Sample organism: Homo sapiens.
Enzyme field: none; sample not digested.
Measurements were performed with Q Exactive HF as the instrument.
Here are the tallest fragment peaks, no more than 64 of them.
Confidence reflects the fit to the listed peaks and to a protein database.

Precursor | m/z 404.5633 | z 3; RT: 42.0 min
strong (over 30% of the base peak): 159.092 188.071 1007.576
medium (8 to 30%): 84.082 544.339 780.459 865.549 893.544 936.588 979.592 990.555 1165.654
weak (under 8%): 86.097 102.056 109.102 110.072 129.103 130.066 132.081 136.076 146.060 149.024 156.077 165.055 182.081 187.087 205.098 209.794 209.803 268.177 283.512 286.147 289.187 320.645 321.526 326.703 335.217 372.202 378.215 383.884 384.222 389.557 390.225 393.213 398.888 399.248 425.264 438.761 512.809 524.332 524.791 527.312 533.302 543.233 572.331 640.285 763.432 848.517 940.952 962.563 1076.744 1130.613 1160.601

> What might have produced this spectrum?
{"KRNPRQINW": "very strong"}

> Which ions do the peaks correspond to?
b8 (1007.576), imm W (159.092), a7 (865.549), b8-NH3 (990.555), a8 (979.592), b7 (893.544), b6 (780.459), imm K-NH3 (84.082), b6-NH3 (763.432), y1 (205.098), imm L/I (86.097), b7-NH3²⁺ (438.761), parent-NH3³⁺ (398.888), b5²⁺ (326.703), b2-NH3 (268.177), b3 (399.248), y1-H2O (187.087)

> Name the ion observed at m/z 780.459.
mz=780.459; ion=b6; description=the first 6 residues (KRNPRQ), charge 1+

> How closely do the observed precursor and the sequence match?
A theoretical m/z of 404.5634 puts the error at -0.2 ppm.

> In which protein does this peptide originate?
Large ribosomal subunit protein eL24 (RPL24, P83731), residues 43 to 51.